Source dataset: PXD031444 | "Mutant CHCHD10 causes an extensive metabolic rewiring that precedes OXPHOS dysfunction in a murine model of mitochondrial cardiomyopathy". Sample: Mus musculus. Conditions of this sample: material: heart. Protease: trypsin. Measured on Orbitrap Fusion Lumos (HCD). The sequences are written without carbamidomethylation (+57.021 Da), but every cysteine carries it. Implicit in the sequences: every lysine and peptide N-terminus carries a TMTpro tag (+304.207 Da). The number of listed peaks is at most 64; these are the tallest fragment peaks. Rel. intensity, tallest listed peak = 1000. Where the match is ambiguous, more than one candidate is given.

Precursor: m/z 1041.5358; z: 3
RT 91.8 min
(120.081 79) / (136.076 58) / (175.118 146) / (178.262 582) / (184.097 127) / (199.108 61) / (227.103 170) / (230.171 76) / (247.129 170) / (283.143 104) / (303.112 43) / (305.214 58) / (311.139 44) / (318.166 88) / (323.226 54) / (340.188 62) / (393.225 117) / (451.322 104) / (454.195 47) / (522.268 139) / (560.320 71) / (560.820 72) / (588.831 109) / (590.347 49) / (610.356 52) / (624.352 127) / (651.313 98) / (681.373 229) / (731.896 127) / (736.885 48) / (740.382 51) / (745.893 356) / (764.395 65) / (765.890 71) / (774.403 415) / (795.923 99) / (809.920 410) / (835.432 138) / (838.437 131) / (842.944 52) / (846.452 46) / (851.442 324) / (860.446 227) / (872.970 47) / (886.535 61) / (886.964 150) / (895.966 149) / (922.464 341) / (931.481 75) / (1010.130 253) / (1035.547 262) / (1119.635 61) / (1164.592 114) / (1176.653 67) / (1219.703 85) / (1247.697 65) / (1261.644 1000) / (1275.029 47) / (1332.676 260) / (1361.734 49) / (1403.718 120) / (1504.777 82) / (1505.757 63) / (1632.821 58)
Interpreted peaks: 175.118 = y1 +R; 393.225 = y3 +AF; 522.268 = y4 +E; 651.313 = y5 +E; 764.395 = y6 +L; 835.432 = y7 +A; 922.464 = y8 +S; 1035.547 = y9 +L; 1164.592 = y10 +E; 1261.644 = y11 +P; 1332.676 = y12 +A; 1403.718 = y13 +A; 1504.777 = y14 +T; 1632.821 = y16 +GA; 1119.635 = b7; 560.320 = b7++; 1176.653 = b8 +G; 588.831 = b8++; 1247.697 = b9 +A; 624.352 = b9++; 1361.734 = b10 +N; 681.373 = b10++; 745.893 = b11++ +E; 774.403 = b12++ +G; 809.920 = b13++ +A; 860.446 = b14++ +T; 895.966 = b15++ +A; 931.481 = b16++ +A; 886.535 = b5-NH3; 736.885 = b11-H2O++; 765.890 = b12-NH3++; 851.442 = b14-H2O++; 886.964 = b15-H2O++; 1219.703 = a9; 199.108 = internal PE-CO; 227.103 = internal PE; 340.188 = internal PEL; 120.081 = F immonium; 305.214 = cleaved tag; 560.820 = b7++ 13C
Proposed peptides: {"RLSLESEGANEGATAAPELSALEEAFR": "99%"}
Molecular formula: C127[13C]7H217N35[15N]2O48 | Monoisotopic mass: 3121.5852 Da | Precursor error: +0.1 ppm | Matched intensity: 72% | Protein match: Tubulin polymerization-promoting protein (Tppp, Q7TQD2) | Organism: Mus musculus | Residues the ladder does not order: R1-E7, A25-F26